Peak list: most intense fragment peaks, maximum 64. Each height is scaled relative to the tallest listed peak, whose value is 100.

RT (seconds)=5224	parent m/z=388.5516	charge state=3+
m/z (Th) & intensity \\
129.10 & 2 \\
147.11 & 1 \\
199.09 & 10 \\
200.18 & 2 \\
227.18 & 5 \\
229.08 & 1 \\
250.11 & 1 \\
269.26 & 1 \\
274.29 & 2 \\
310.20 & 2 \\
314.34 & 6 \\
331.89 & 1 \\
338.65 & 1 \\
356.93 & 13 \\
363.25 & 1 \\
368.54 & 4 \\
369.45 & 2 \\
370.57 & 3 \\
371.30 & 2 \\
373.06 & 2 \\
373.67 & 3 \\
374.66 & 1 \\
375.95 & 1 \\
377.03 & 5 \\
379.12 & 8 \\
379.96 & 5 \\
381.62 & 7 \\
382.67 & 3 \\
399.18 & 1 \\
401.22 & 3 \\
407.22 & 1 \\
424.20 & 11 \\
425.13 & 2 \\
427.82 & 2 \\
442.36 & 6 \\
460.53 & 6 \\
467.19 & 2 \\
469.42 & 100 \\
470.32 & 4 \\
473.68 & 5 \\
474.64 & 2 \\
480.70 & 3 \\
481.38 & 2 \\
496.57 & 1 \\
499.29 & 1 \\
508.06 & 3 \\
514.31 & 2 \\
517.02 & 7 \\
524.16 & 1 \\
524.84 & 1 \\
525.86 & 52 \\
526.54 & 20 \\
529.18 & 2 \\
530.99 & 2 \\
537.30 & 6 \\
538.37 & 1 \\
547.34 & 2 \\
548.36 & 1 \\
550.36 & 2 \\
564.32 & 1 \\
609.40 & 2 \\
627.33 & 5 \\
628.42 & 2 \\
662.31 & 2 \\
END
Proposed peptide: LIREDLNYK - 0.99
PTMs: none
Bonds covered: 5 of 8
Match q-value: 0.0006
From protein: Sieve element occlusion (KIW84_063245, A0A9D4W9K0)
Location: 434-442
Organism: Pisum sativum
Precursor neutral mass: 1162.633 Da
Order not shown by the fragments: R3-D5, Y8-K9
Peak identities: [(129.10, "y_1-18"), (199.09, "a_2"), (227.18, "b_2"), (310.20, "y_2"), (314.34, "b_5^2"), (424.20, "y_3"), (425.13, "y_3 iso1"), (469.42, "y_7^2"), (525.86, "y_8^2"), (537.30, "y_4"), (538.37, "y_4 iso1"), (627.33, "b_5"), (628.42, "b_5 iso1")]

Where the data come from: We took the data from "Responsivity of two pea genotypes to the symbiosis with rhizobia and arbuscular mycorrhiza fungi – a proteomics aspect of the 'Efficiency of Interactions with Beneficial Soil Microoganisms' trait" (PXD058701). organism=Lathyrus oleraceus. Experimental condition: strain: k-3358 (low responsive); material: root; treatment: Rhizobium leguminosarum bv. viciae RCAM 1026 + arbuscular mycorrhizal fungi; time: 4 weeks growth; medium: non-sterile soil. The proteins were cleaved with trypsin. The instrument was LTQ Orbitrap, and the fragmentation method was CID. Fragment m/z values are accurate only to about 0.5.